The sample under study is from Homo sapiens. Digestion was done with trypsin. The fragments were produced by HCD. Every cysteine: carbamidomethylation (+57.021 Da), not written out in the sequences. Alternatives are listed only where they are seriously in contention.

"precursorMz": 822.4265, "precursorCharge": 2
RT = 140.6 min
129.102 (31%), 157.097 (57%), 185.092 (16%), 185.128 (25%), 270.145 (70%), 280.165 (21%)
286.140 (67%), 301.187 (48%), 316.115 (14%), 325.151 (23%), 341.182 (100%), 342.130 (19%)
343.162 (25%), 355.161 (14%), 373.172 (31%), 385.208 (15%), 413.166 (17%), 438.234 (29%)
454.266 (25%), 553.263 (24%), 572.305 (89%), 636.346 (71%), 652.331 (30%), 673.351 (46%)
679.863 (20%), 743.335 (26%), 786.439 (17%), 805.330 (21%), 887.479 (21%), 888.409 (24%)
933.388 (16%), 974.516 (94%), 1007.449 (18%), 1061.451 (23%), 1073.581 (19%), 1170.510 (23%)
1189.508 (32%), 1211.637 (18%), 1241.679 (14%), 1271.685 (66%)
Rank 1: (+43.01)-LESPTVSTLTPSSPGK
Estimated probability: 99%
Modified residues: carbamylation on the N-terminus
Precursor mass error: -1.8 ppm
Cleavages seen: 10 of 15
From protein: Pyrroline-5-carboxylate reductase 2 (PYCR2, Q96C36)
Residues: 292-307
Species: Homo sapiens
Residues whose order the peaks leave open: P4-T5, P11-S13, P14-K16
Labelled peaks: 301.187 is y3, 572.305 is y6, 673.351 is y7, 786.439 is y8, 887.479 is y9, 974.516 is y10, 1073.581 is y11, 1271.685 is y13, 636.346 is y13(2+), 679.863 is y14(2+), 157.097 is b1, 286.140 is b2, 373.172 is b3, 385.208 is y8-NH3(2+), 355.161 is b3-H2O, 553.263 is b5-H2O, 652.331 is b6-H2O, 129.102 is a1, 185.092 is internal-SP